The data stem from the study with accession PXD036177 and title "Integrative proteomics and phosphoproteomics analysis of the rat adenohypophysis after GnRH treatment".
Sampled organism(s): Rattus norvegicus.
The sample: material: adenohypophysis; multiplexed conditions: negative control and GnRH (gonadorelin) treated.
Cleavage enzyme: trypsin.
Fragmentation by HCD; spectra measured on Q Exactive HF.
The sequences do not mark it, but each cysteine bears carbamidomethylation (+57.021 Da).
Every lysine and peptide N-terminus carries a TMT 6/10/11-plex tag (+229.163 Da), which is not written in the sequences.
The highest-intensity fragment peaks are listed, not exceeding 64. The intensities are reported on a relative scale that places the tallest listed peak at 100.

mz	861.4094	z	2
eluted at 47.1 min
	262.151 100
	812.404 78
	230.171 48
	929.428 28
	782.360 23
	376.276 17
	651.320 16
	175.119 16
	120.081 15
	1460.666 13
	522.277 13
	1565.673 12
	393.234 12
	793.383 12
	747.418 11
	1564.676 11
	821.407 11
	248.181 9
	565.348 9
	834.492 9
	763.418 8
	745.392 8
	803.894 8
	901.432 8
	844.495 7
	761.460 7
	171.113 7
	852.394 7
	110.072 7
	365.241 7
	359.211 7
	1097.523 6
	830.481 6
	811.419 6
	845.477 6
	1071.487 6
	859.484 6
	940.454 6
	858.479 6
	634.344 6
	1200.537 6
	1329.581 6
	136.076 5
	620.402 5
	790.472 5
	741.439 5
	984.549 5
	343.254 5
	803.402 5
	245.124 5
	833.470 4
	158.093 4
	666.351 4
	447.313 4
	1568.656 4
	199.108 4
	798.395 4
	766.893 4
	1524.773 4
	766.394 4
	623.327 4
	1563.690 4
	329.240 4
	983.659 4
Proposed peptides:
* YEEMFPAFTDSR 0.99
Theoretical neutral mass: 1720.7970 Da | Species: Rattus norvegicus | Order taken from the database: P6-A7, F8-D10
Peak identities:
	262.151 100 <y2>
	812.404 78 <unknown>
	230.171 48 <whole tag>
	929.428 28 <b5>
	782.360 23 <b4>
	376.276 17 <unknown>
	651.320 16 <b3>
	175.119 16 <y1>
	120.081 15 <immonium F>
	1460.666 13 <b10>
	522.277 13 <b2>
	1565.673 12 <unknown>
	393.234 12 <b1>
	793.383 12 <y7>
	747.418 11 <unknown>
	1564.676 11 <unknown>
	821.407 11 <unknown>
	248.181 9 <unknown>
	565.348 9 <unknown>
	834.492 9 <unknown>
	763.418 8 <unknown>
	745.392 8 <unknown>
	803.894 8 <unknown>
	901.432 8 <a5>
	844.495 7 <unknown>
	761.460 7 <unknown>
	171.113 7 <unknown>
	852.394 7 <p-18(2+)>
	110.072 7 <unknown>
	365.241 7 <a1>
	359.211 7 <unknown>
	1097.523 6 <b7>
	830.481 6 <unknown>
	811.419 6 <unknown>
	845.477 6 <unknown>
	1071.487 6 <y9>
	859.484 6 <unknown>
	940.454 6 <y8>
	858.479 6 <unknown>
	634.344 6 <unknown>
	1200.537 6 <y10>
	1329.581 6 <y11>
	136.076 5 <immonium Y>
	620.402 5 <unknown>
	790.472 5 <unknown>
	741.439 5 <unknown>
	984.549 5 <unknown>
	343.254 5 <unknown>
	803.402 5 <unknown>
	245.124 5 <y2-17>
	833.470 4 <unknown>
	158.093 4 <y1-17>
	666.351 4 <unknown>
	447.313 4 <unknown>
	1568.656 4 <unknown>
	199.108 4 <unknown>
	798.395 4 <unknown>
	766.893 4 <unknown>
	1524.773 4 <unknown>
	766.394 4 <unknown>
	623.327 4 <a3>
	1563.690 4 <unknown>
	329.240 4 <unknown>
	983.659 4 <unknown>